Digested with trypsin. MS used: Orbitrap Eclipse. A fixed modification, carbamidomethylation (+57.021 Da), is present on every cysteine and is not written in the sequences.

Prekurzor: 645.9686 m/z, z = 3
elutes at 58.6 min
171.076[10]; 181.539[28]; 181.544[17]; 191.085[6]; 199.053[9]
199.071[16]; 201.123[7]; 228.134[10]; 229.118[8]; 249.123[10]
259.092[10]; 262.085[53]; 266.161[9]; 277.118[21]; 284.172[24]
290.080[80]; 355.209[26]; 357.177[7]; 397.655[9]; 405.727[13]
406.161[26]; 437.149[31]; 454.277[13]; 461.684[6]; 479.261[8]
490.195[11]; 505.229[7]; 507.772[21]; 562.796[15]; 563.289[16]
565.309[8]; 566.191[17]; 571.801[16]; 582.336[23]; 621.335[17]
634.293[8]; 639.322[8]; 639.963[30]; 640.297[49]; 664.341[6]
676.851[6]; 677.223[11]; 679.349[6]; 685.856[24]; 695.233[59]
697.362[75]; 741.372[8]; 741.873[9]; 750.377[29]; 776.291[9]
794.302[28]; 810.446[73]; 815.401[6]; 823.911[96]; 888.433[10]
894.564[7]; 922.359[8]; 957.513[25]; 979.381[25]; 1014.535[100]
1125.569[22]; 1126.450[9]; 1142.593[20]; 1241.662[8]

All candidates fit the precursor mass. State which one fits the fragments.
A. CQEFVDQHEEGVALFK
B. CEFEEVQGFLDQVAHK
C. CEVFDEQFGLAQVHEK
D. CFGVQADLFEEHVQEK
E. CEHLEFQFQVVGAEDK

Select B (CEFEEVQGFLDQVAHK).

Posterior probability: 99%
Annotation: 201.123 int EV-CO | 228.134 int VQ | 229.118 int EV | 249.123 int EF-CO | 259.092 int EE | 262.085 a2+ | 266.161 y2-H2O+ | 277.118 int EF | 284.172 y2+ | 290.080 b2+ | 355.209 y3+ | 357.177 int EVQ | 405.727 y7++ | 406.161 int EFE | 437.149 b3+ | 454.277 y4+ | 479.261 y8++ | 505.229 int FEEV | 507.772 y9++ | 562.796 y10-H2O++ | 563.289 y10-NH3++ | 565.309 y5-NH3+ | 566.191 b4+ | 571.801 y10++ | 582.336 y5+ | 621.335 y11++ | 639.963 precursor-H2O+++ | 640.297 precursor-NH3+++ | 676.851 y12-H2O++ | 677.223 b5-H2O+ | 679.349 y6-H2O+ | 685.856 y12++ | 695.233 b5+ | 697.362 y6+ | 741.372 y13-H2O++ | 741.873 y13-H2O++ iso1 | 750.377 y13++ | 776.291 b6-H2O+ | 794.302 b6+ | 810.446 y7+ | 815.401 y14-NH3++ | 823.911 y14++ | 888.433 y15++ | 922.359 b7+ | 957.513 y8+ | 979.381 b8+ | 1014.535 y9+ | 1125.569 y10-NH3+ | 1126.450 b9+ | 1142.593 y10+ | 1241.662 y11+